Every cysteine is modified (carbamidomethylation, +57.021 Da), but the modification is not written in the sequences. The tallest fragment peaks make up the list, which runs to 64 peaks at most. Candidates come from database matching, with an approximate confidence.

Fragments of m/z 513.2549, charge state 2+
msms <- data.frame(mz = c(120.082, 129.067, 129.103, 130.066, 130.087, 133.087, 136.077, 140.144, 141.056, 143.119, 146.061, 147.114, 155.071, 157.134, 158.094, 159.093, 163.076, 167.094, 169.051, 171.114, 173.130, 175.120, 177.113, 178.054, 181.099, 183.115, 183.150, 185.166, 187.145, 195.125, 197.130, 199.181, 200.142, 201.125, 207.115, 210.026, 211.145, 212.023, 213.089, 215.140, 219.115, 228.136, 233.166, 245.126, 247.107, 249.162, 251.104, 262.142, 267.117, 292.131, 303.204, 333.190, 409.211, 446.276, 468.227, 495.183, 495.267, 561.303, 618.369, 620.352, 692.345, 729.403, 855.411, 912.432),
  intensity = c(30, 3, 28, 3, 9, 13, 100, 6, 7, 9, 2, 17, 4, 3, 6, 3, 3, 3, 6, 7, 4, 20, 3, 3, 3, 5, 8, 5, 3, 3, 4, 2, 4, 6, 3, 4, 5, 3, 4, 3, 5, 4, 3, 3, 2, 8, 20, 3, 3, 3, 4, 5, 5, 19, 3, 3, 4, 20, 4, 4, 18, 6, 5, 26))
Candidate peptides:
  LGYMDLASR, probability 90%
Modifications: none
Molecular formula: C44H72N12O14S
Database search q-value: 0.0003
From protein: Leucyl-cystinyl aminopeptidase (LNPEP, Q9UIQ6)
Organism: Homo sapiens
Precursor neutral mass: 1024.495 Da
Residues the ladder does not order: A7-S8
Peak assignments: imm. Y at 136.077, a_2 at 143.119, y_1-NH3 at 158.094, b_2 at 171.114, y_1 at 175.120, y_2-NH3 at 245.126, y_3 at 333.190, y_4 at 446.276, y_5 at 561.303, y_6 at 692.345, y_7 at 855.411, y_8 at 912.432

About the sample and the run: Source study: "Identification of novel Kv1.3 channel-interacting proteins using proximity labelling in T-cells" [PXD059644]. Sampled organism(s): Homo sapiens. Conditions of this sample: strain: Jurkat clone E6-1; material: cells; medium: RPMI-1640 with 10% FBS. The digesting enzyme was trypsin. Analysis was carried out on Q Exactive. Peaks come from MaxQuant's processed lists, in which most multiply charged fragments are given as 1+.